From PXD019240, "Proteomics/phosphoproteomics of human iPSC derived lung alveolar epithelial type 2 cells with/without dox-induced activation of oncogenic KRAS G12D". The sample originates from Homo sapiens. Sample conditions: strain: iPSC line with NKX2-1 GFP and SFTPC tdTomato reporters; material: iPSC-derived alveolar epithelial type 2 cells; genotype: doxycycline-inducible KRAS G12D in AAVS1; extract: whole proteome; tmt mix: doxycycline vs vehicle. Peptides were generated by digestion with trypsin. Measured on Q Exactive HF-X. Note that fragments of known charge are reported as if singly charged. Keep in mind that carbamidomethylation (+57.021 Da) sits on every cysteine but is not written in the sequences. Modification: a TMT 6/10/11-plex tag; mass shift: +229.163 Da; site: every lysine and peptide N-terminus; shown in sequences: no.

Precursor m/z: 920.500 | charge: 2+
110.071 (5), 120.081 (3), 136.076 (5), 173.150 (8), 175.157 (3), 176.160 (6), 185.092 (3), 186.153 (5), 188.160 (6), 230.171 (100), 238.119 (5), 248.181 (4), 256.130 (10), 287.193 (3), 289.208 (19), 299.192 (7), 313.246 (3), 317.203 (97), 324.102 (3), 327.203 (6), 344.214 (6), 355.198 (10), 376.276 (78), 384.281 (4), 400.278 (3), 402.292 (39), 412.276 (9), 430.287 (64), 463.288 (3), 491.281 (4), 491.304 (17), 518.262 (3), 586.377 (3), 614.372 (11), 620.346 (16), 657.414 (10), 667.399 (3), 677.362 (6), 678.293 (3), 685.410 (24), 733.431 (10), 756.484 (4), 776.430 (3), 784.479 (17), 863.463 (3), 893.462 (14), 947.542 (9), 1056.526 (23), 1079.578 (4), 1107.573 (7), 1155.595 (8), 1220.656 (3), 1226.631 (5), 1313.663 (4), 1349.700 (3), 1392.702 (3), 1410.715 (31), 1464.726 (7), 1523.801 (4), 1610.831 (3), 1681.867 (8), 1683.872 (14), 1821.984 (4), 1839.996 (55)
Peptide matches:
1. SLPSAVYCIEDK, 99%
PTMs: only the fixed ones; Theoretical neutral mass: 1838.9854 Da; Bonds covered: 11 of 11; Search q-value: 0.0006; Organism: Homo sapiens; Stretches of unproven order: none
Ions assigned:
m/z 230.171: tag ion
m/z 317.203: b1
m/z 376.276: y1
m/z 430.287: b2
m/z 1839.996: precursor
m/z 402.292: a2
m/z 1410.715: y10
m/z 685.410: b5
m/z 1056.526: y6
m/z 289.208: a1
m/z 784.479: b6
m/z 491.304: y2
m/z 620.346: y3
m/z 893.462: y5
m/z 614.372: b4
m/z 733.431: y4
m/z 657.414: a5
m/z 355.198: int PSAV
m/z 256.130: int PSA
m/z 412.276: b2-H2O
m/z 947.542: b7
m/z 1155.595: y7
m/z 1107.573: b8
m/z 1464.726: b11
m/z 238.119: int PSA-H2O
m/z 136.076: immonium Y
m/z 1226.631: y8
m/z 1313.663: y9
m/z 756.484: a6
m/z 1523.801: y11
m/z 1079.578: a8
m/z 324.102: int YC
m/z 667.399: b5-H2O
m/z 518.262: int PSAVY
m/z 586.377: a4
m/z 1349.700: b10
m/z 185.092: int PS
m/z 1220.656: b9
m/z 678.293: int PSAVYC
m/z 1392.702: y10-H2O